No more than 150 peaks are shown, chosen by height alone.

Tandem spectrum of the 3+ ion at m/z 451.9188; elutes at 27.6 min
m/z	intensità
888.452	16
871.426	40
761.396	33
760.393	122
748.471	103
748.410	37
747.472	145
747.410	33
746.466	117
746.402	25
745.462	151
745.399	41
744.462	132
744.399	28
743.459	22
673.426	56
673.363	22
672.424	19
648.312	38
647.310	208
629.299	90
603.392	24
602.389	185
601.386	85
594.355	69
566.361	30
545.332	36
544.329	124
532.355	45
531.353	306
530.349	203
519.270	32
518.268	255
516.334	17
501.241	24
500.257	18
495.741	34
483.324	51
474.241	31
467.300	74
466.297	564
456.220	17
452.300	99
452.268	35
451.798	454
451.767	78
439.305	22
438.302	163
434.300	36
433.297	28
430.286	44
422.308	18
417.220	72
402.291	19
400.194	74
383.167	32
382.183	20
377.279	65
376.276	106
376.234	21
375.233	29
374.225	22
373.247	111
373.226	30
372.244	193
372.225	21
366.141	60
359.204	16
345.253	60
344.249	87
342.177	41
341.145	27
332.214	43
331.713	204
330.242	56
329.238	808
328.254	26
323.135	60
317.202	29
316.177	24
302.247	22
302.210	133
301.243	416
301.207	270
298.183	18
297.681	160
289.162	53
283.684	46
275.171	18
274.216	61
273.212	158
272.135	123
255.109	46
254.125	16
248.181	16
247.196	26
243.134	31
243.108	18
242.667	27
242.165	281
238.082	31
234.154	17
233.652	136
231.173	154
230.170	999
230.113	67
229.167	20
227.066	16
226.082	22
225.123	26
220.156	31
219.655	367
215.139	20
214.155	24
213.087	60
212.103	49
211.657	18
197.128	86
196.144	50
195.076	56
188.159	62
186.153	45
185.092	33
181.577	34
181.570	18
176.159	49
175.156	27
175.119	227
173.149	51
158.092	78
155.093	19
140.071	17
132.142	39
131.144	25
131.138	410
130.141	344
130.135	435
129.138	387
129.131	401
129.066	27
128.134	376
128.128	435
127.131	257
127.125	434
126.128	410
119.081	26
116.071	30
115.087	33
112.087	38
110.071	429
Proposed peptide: (tmt)-VHQLETQNR, 99%
Formula: C54[13C]4H97N18[15N]O18 | Precursor error: -1.3 ppm | Share of listed intensity explained: 60% | Protein: Alpha-internexin (Ina, P46660) | Measured neutral mass: 1352.735 Da
Annotated peaks:
mz,ion
110.071,immonium H
112.087,immonium R-NH3
126.128,reporter
127.125,reporter
127.131,reporter
128.128,reporter
128.134,reporter
129.131,reporter
129.138,reporter
130.135,reporter
130.141,reporter
131.138,reporter
131.144,reporter
132.142,reporter 13C
158.092,y1-NH3
175.119,y1
212.103,int TQ-H2O
215.139,int LE-CO
225.123,int LE-H2O
230.113,int TQ
230.170,intact tag
231.173,intact tag 13C
233.652,b2^2+
234.154,b2^2+ 13C
243.108,int QN
243.134,int LE
272.135,y2-NH3
289.162,y2
297.681,b3^2+
298.183,b3^2+ 13C
301.243,a1
302.247,a1 13C
329.238,b1
330.242,b1 13C
400.194,y3-NH3
417.220,y3
438.302,a2
439.305,a2 13C
466.297,b2
467.300,b2 13C
500.257,y4-H2O
501.241,y4-NH3
518.268,y4
519.270,y4 13C
566.361,a3
594.355,b3
629.299,y5-H2O
647.310,y5
648.312,y5 13C
760.393,y6
761.396,y6 13C
871.426,y7-NH3
888.452,y7

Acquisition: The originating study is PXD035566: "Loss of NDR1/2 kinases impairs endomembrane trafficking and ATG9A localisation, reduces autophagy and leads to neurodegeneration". The sample was sourced from Mus musculus. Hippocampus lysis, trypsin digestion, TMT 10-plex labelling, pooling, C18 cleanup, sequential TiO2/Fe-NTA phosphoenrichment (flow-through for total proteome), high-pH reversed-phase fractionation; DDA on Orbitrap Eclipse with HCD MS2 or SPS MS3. The sample: strain: C57BL/6J background; material: hippocampus; time: postnatal day 20; extract: total proteome (phospho-enrichment flow-through), high-pH reversed-phase fraction; tmt mix: 5 control and 5 Ndr1/2 double knockout hippocampi; fraction: high-pH fraction 4. For digestion, trypsin was used. For these measurements the instrument was Orbitrap Eclipse and fragmentation was done by HCD.